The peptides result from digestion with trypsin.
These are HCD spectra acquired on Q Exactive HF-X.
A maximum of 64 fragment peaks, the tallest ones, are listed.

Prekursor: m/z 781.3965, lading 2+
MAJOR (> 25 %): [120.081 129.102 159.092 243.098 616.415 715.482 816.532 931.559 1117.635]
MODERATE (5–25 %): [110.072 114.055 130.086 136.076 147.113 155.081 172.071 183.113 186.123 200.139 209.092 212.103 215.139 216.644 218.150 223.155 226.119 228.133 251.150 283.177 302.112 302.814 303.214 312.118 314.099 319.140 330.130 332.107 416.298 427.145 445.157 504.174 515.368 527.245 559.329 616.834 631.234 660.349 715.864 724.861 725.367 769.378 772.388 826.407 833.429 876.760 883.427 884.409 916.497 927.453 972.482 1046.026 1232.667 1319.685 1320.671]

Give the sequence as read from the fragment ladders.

The precursor has m/z 781.3965 and charge 2+, which gives a neutral mass of 1560.778 Da.

y series, C-terminal end first, starting from the mass of water plus a proton (19.018):
y1 147.113: +128.095 = K
y2 303.214: +156.101 = R
y3 416.298: +113.084 = L/I
y4 515.368: +99.070 = V
y5 616.415: +101.047 = T
y6 715.482: +99.067 = V
y7 816.532: +101.050 = T
y8 931.559: +115.027 = D
y9 1117.635: +186.076 = W
y10 1232.667: +115.032 = D
y11 1319.685: +87.018 = S
Spacing between the final y ion and MH+: 242.10 = possibly N + Q

With a proton (1.007) as the starting point, the b ladder from the N-terminus reads:
b1 114.055: +113.048 = A with the terminal +42.01
b2 243.098: +129.043 = E
b3 330.130: +87.032 = S
b4 445.157: +115.027 = D
b5 631.234: +186.077 = W

[+42.0106]-AESDWDTVTVLRK is the matched peptide, and its calculated mass is 1560.778 Da. The ladders do not distinguish L from I.

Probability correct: 99%
Ions assigned: b1+ 114.055, y1-H2O+ 129.102, y1-NH3+ 130.086, y1+ 147.113, imm. W 159.092, b2+ 243.098, int DW 302.112, y2+ 303.214, b3-H2O+ 312.118, int ESD-H2O 314.099, b3+ 330.130, int ESD 332.107, y3+ 416.298, b4-H2O+ 427.145, b4+ 445.157, int SDWD 504.174, y4+ 515.368, y9++ 559.329, y5+ 616.415, y10++ 616.834, b5+ 631.234, y11++ 660.349, y6+ 715.482, y12-H2O++ 715.864, precursor-H2O++ 772.388, y7+ 816.532, y8+ 931.559, y9+ 1117.635, y10+ 1232.667, y11+ 1319.685